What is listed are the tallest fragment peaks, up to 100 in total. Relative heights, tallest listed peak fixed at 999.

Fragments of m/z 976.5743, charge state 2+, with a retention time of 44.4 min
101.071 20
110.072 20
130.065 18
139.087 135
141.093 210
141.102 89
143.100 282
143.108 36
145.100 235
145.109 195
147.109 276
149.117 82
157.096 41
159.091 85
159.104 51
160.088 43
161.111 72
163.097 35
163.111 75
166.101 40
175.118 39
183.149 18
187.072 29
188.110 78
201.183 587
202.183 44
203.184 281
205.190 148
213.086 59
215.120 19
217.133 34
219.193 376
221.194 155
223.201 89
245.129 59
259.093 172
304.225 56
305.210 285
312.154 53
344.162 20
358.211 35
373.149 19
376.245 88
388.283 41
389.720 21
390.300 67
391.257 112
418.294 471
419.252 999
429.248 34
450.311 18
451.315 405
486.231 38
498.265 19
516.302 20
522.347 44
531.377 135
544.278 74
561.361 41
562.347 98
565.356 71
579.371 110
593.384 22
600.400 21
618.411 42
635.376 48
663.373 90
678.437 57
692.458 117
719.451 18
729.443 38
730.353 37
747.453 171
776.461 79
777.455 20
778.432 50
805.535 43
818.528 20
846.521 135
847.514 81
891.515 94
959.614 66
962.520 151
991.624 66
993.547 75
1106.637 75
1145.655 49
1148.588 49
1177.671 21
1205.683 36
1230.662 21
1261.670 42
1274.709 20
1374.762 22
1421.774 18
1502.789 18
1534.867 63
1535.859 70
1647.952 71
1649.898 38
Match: [+304.2054]-ILSEVLGEELNK[+304.2054]
Est. probability: 99%
Alternative assignments: none close
Elemental formula: C73[13C]14H150N20[15N]2O27
Calculated mass: 1951.1451 Da
Mass error: -5.7 ppm
Cleavages seen: 10 of 11
Taxon: Microcystis aeruginosa
Annotation: 451.315 = y(1), 565.356 = y(2), 678.437 = y(3), 993.547 = y(6), 1106.637 = y(7), 1205.683 = y(8), 1421.774 = y(10), 1534.867 = y(11), 418.294 = b(1), 531.377 = b(2), 618.411 = b(3), 747.453 = b(4), 846.521 = b(5), 959.614 = b(6), 1145.655 = b(8), 1274.709 = b(9), 600.400 = b(3)-H2O, 729.443 = b(4)-H2O, 390.300 = a(1), 818.528 = a(5), 305.210 = whole tag, 1535.859 = y(11) isotope
Probably mixed in: [+304.2054]-NPFLADWLIQK[+304.2054]/2 at m/z 977.08, with 579.371 = y(2), 663.373 = b(3), 692.458 = y(3), 776.461 = b(4), 962.520 = b(6), 991.624 = y(5), 1374.762 = b(9)

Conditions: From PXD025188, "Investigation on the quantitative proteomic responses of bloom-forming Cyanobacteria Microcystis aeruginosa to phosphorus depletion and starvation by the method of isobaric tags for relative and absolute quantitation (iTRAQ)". The material is from Microcystis aeruginosa. Recorded for this sample: strain: FACHB-905; material: cells; medium: BG-11 with varied phosphorus; time: 7 days; mixed conditions: phosphorus 5.4 mg/L (2 replicates), 0.054 mg/L (3 replicates), 0 mg/L (3 replicates); fraction: SCX fraction 5. The protease used was trypsin. Setup: Q Exactive HF, HCD.